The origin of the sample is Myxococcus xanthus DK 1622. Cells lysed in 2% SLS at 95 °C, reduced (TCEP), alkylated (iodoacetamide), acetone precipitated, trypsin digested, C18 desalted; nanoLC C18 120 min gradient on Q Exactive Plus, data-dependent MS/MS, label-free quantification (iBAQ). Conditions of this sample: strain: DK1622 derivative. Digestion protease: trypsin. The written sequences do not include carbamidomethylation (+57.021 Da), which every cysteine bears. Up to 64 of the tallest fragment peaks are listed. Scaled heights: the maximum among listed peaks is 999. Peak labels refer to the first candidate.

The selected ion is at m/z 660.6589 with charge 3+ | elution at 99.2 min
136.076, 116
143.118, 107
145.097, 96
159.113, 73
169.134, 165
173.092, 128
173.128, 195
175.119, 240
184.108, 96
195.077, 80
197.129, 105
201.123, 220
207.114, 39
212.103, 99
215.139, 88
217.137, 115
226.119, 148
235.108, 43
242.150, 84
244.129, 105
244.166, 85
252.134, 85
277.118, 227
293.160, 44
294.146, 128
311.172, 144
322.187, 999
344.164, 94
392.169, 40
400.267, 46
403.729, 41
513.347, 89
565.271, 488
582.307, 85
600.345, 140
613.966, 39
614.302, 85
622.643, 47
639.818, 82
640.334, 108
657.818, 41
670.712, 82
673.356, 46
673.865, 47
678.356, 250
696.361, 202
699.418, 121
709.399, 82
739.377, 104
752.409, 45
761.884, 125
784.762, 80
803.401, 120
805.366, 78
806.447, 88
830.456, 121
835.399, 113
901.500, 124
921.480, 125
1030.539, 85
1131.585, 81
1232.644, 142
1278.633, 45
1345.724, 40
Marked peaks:
322.187	y(2)
565.271	y(5)
678.356	y(6)
175.119	y(1)
696.361	y(12)^2+
169.134	PV-CO internal
311.172	b(3)
294.146	b(3)-NH3
761.884	y(13)^2+
921.480	y(8)
803.401	y(14)-CH4SO^2+
835.399	y(14)^2+
244.129	DK internal
197.129	PV internal
212.103	b(2)
184.108	a(2)
344.164	PVM[+15.9949] internal
806.447	y(7)
582.307	y(10)^2+
242.150	LGA internal
639.818	y(11)^2+
195.077	b(2)-NH3
622.643	y(16)^3+
1278.633	y(11)
293.160	b(3)-H2O
403.729	y(7)^2+
392.169	M[+15.9949]ML internal
Peptide: NPVM[+15.9949]MLDEIDKLGADFR
How sure: 0.90
Other possibilities: NPVMM[+15.9949]LDEIDKLGADFR (prob. 0.10)
Positional isomers that this scan does not fully resolve.
Theoretical neutral mass: 1978.9492 Da
Mass error: +2.8 ppm
Matched intensity: 54%
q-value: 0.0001